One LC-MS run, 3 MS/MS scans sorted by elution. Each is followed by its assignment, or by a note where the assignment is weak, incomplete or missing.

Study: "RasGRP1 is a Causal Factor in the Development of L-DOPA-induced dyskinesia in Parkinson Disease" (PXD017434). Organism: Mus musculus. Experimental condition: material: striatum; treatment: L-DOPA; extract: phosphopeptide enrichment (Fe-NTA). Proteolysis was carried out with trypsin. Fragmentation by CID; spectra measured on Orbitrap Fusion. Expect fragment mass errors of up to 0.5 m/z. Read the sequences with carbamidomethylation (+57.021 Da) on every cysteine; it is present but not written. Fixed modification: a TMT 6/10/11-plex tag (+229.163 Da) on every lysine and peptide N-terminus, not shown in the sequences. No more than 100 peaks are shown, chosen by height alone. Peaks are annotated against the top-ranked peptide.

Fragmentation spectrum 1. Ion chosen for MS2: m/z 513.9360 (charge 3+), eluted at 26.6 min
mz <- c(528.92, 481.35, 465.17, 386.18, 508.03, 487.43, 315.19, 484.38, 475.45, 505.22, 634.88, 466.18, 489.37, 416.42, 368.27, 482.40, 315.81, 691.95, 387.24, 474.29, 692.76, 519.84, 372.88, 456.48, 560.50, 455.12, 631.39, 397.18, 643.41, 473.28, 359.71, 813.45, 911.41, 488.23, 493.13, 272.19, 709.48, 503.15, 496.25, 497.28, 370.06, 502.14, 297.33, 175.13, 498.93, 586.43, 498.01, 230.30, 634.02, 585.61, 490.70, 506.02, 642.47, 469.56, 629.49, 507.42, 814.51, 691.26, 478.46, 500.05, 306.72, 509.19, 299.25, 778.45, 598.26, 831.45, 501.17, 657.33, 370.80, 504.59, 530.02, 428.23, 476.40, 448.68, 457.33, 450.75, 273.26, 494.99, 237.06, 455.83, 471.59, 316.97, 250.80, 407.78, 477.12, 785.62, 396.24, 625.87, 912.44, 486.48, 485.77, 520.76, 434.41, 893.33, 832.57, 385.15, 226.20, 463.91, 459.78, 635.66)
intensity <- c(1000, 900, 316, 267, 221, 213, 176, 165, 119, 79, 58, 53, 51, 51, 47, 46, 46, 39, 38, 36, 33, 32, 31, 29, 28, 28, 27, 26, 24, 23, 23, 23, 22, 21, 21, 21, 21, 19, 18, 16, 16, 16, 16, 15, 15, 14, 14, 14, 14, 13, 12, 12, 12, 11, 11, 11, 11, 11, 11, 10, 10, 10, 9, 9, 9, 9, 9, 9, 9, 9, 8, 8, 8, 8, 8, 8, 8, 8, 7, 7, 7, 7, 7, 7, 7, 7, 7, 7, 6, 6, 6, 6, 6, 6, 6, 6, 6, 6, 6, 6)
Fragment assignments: 272.19 y2; 372.88 y4++; 416.42 y5++; 528.92 y7++; 484.38 b2; 709.48 b4; 911.41 b6; 386.18 b2-H3PO4; 481.35 p-H3PO4+++; 508.03 p-H2O+++; 387.24 b2-H3PO4 iso1; 912.44 b6 iso1
Top candidate: SS[+79.9663]PQSDKPR
Assignment confidence: moderate, 75%
Runners-up: S[+79.9663]SPQSDKPR (very low, 20%)
The site of the modification is ambiguous.
Measured neutral mass: 1538.786 Da

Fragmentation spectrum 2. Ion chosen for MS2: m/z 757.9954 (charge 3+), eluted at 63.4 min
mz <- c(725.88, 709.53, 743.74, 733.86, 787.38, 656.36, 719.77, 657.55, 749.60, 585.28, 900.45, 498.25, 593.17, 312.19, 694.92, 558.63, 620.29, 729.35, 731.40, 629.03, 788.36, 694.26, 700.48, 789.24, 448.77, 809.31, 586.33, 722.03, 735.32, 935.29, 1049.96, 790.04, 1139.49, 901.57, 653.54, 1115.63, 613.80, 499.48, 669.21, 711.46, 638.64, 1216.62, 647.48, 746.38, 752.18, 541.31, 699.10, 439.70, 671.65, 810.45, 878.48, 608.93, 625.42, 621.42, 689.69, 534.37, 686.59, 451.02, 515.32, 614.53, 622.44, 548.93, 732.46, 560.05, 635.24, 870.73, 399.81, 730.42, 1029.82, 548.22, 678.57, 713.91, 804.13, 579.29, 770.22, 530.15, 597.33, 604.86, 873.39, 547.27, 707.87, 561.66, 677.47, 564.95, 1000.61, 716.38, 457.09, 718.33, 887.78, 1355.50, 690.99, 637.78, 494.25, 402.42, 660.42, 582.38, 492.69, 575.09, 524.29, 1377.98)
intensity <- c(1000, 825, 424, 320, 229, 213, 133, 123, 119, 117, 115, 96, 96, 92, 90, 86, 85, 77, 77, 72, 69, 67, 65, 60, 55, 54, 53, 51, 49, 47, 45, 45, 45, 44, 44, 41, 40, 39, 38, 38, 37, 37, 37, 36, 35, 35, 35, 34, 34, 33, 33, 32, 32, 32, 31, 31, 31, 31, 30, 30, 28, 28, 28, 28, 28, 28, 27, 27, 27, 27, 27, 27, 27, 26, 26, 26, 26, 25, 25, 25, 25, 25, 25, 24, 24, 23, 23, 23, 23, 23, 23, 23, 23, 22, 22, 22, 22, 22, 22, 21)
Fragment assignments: 312.19 y2; 498.25 y4; 585.28 y5; 656.36 y6; 787.38 y7; 900.45 y8; 1115.63 y10; 558.63 y10++; 1216.62 y11; 743.74 b12++; 620.29 b4-H2O; 597.33 b5-H3PO4; 711.46 b6-H3PO4; 1139.49 b9-H2O; 637.78 b11-H3PO4++; 1000.61 b18-H3PO4++; 586.33 y5 iso1; 621.42 b4-H2O iso1; 788.36 y7 iso1; 901.57 y8 iso1
Top candidate: S[+79.9663]GPSGNSCTSQLMASGEHR
Assignment confidence: moderate, 75%
Runners-up: SGPS[+79.9663]GNSCTSQLMASGEHR (very low, 20%)
The site of the modification is ambiguous.
Measured neutral mass: 2270.964 Da

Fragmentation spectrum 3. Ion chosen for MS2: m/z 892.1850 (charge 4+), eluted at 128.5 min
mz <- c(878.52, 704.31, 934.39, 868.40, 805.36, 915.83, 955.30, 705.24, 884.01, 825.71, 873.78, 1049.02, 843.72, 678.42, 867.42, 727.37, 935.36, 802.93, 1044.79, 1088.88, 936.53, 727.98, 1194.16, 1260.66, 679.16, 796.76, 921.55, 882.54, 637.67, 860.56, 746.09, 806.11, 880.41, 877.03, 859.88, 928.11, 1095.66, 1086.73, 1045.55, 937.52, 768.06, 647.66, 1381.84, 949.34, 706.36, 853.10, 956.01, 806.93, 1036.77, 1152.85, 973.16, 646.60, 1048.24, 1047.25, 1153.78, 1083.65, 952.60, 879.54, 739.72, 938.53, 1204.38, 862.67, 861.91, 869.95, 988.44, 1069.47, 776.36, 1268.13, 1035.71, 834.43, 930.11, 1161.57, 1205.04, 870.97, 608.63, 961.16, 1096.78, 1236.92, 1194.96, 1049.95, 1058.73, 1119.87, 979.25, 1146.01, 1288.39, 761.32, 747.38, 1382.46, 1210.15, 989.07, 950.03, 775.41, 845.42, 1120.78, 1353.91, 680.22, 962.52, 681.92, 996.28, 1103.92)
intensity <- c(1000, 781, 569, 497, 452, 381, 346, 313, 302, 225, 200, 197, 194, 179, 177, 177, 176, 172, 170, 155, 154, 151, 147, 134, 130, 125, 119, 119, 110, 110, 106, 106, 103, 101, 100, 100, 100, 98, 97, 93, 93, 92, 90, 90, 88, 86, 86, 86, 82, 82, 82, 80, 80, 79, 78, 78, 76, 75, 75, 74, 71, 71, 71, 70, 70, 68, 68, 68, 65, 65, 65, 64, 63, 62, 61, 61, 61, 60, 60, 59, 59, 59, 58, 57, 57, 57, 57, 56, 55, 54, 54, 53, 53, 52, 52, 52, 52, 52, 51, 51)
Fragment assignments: 704.31 y6; 805.36 y7; 934.39 y8; 1161.57 y10; 796.76 y14++; 1205.04 y21++; 1044.79 b15++; 1152.85 b17++; 1083.65 b6-NH3; 678.42 b9-H3PO4++; 775.41 b11-H3PO4++; 727.37 b9++ or b10-H3PO4++; 705.24 y6 iso1; 935.36 y8 iso1
Top candidate: DTSLPKGDT[+79.9663]PPPETITDTNLETPSDTER
Assignment confidence: moderate, 65%
Runners-up: DTS[+79.9663]LPKGDTPPPETITDTNLETPSDTER (very low, 20%); DT[+79.9663]SLPKGDTPPPETITDTNLETPSDTER (very low, 10%)
The site of the modification is ambiguous.
Measured neutral mass: 3564.711 Da